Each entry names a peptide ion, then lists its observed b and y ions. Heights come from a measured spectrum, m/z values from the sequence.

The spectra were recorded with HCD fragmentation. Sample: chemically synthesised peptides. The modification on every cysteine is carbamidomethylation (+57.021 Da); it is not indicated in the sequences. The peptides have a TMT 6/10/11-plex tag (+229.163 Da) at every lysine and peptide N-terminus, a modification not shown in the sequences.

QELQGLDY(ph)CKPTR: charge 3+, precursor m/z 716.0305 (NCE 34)
175.119	21	y1
276.167	1	y2
358.229	17	b1
365.742	6	y4(2+)
373.219	27	y3
445.758	6	y5(2+)
487.271	24	b2
567.272	100	y6(2+)
600.355	15	b3
624.786	9	y7(2+)
681.328	5	y8(2+)
709.839	15	y9(2+)
728.414	17	b4
785.435	10	b5
830.410	10	y11(2+)
887.436	15	b10(2+)
890.508	1	y5
894.931	3	y12(2+)
898.520	5	b6
986.486	7	b12(2+)
1013.547	22	b7
1248.565	1	y7

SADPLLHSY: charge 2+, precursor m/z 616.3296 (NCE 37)
182.081	19	y1
269.113	3	y2
317.202	4	b1
388.239	6	b2
406.172	16	y3
482.277	4	b7(2+)
503.266	100	b3
519.256	2	y4
525.793	4	b8(2+)
600.319	24	b4
713.403	73	b5
729.393	3	y6
826.487	53	b6

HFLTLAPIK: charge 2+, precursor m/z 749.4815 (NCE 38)
364.718	1	b4(2+)
367.229	71	b1
376.276	50	y1
489.360	5	y2
514.298	42	b2
586.413	100	y3
627.382	26	b3
657.450	37	y4
728.429	24	b4
770.534	12	y5
841.513	19	b5
871.581	14	y6
912.550	20	b6
984.665	10	y7
1122.687	1	b8
1131.734	8	y8

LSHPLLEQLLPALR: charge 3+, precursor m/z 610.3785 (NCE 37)
175.119	12	y1
228.650	3	y4(2+)
284.176	22	b3(2+)
288.203	1	y2
332.703	17	b4(2+)
343.254	7	b1
359.240	2	y3
389.245	40	b5(2+)
430.286	23	b2
445.787	18	b6(2+)
456.293	41	y4
510.308	22	b7(2+)
567.345	100	b3
569.377	25	y5
574.337	22	b8(2+)
630.879	4	b9(2+)
631.895	2	y11(2+)
664.398	1	b4
682.461	22	y6
777.482	6	b5
810.520	23	y7
890.566	2	b6
939.562	30	y8
1019.609	3	b7
1052.646	29	y9
1165.730	4	y10
1262.783	2	y11

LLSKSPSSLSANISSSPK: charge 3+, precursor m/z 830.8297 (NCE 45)
237.168	2	y2(2+)
343.254	46	b1
376.276	34	y1
450.818	12	b4(2+)
456.338	26	b2
473.328	100	y2
494.334	17	b5(2+)
543.370	14	b3
560.361	17	y3
586.376	21	b7(2+)
629.892	34	b8(2+)
647.393	17	y4
686.434	16	b9(2+)
729.950	22	b10(2+)
734.425	34	y5
765.469	5	b11(2+)
822.490	13	b12(2+)
847.509	6	y6
900.628	8	b4
961.552	4	y7
987.660	8	b5
1032.589	3	y8
1119.621	3	y9
1171.745	2	b7
1258.777	3	b8
1458.893	2	b10
1643.973	1	b12

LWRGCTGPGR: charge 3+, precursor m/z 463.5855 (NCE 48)
165.100	8	y3(2+)
175.119	100	y1
193.611	2	y4(2+)
232.140	16	y2
329.193	29	y3
343.254	92	b1
371.732	6	b4(2+)
386.215	55	y4
451.747	7	b5(2+)
487.262	29	y5
502.271	3	b6(2+)
523.751	5	y9(2+)
529.334	23	b2
530.782	9	b7(2+)
647.293	7	y6
704.314	29	y7
742.456	3	b4
860.416	2	y8

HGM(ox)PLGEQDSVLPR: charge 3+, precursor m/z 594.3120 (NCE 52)
175.119	34	y1
184.118	91	b1(2+)
193.132	1	y3(2+)
212.629	45	b2(2+)
272.172	32	y2
286.147	29	b3(2+)
367.229	39	b1
385.256	9	y3
424.251	100	b2
484.324	4	y4
571.286	21	b3
571.356	11	y5
686.383	3	y6
814.442	1	y7
1000.506	2	y9

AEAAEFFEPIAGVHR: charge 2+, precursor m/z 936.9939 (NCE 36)
175.119	75	y1
301.207	53	b1
312.178	18	y2
411.246	4	y3
430.250	90	b2
468.268	16	y4
501.287	59	b3
539.305	16	y5
572.324	51	b4
652.389	2	y6
701.367	75	b5
749.442	100	y7
848.435	49	b6
849.938	2	b14(2+)
878.484	14	y8
995.504	25	b7
1025.553	20	y9
1124.546	49	b8
1172.621	24	y10
1221.599	4	b9
1301.664	8	y11
1334.683	4	b10
1372.701	10	y12
1443.738	14	y13
1572.781	6	y14

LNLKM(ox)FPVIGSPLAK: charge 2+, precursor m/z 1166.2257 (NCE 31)
343.254	15	b1
376.276	76	y1
447.313	39	y2
457.297	12	b2
570.381	18	b3
657.450	100	y4
709.436	6	b8(2+)
744.482	21	y5
765.978	9	b9(2+)
801.503	82	y6
838.005	12	b11(2+)
881.539	9	y12(2+)
914.587	36	y7
927.639	55	b4
938.081	12	y13(2+)
943.073	15	b13(2+)
978.591	18	b14(2+)
995.102	27	y14(2+)
1074.675	27	b5
1110.708	94	y9
1221.743	39	b6
1257.777	33	y10
1404.812	12	y11
1417.864	18	b8
1530.948	18	b9
1675.002	15	b11
1762.070	6	y12

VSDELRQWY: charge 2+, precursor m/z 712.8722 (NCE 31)
329.239	29	b1
465.266	57	b6(2+)
529.296	29	b7(2+)
531.298	100	b3
622.335	43	b8(2+)
660.340	86	b4
765.404	71	y5
773.424	29	b5
894.447	86	y6
1096.506	71	y8

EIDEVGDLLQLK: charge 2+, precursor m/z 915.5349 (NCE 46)
359.213	100	b1
376.276	40	y1
472.297	21	b2
489.360	18	y2
587.324	86	b3
617.418	9	y3
716.366	43	b4
730.502	4	y4
815.435	9	b5
843.586	2	y5
872.456	5	b6
987.483	41	b7
1015.635	1	y7
1100.567	5	b8
1213.651	1	b9

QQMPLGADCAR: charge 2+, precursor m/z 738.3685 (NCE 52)
175.119	63	y1
246.156	12	y2
358.229	100	b1
406.187	39	y3
486.287	69	b2
521.214	2	y4
617.328	19	b3
649.272	2	y6
762.356	1	y7
859.409	2	y8

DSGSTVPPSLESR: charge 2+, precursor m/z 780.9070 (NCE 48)
175.119	74	y1
262.151	100	y2
345.197	72	b1
391.194	10	y3
432.229	25	b2
489.251	28	b3
504.278	8	y4
576.283	87	b4
677.330	91	b5
688.362	16	y6
776.399	28	b6
785.415	44	y7
884.484	7	y8
1216.617	10	y12

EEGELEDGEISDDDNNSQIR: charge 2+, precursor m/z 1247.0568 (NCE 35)
175.119	26	y1
288.203	6	y2
359.213	36	b1
416.262	5	y3
488.255	38	b2
503.294	11	y4
545.277	15	b3
617.337	7	y5
674.319	61	b4
731.379	91	y6
787.404	29	b5
846.406	57	y7
916.446	33	b6
961.433	58	y8
1031.473	100	b7
1076.460	11	y9
1088.495	12	b8
1163.492	25	y10
1217.537	44	b9
1276.576	22	y11
1330.621	22	b10
1405.619	4	y12
1417.653	5	b11
1462.641	87	y13
1532.680	17	b12
1577.667	16	y14
1647.707	14	b13
1706.710	9	y15
1762.734	13	b14
1819.794	11	y16
1876.777	2	b15
1948.837	2	y17
1990.820	1	b16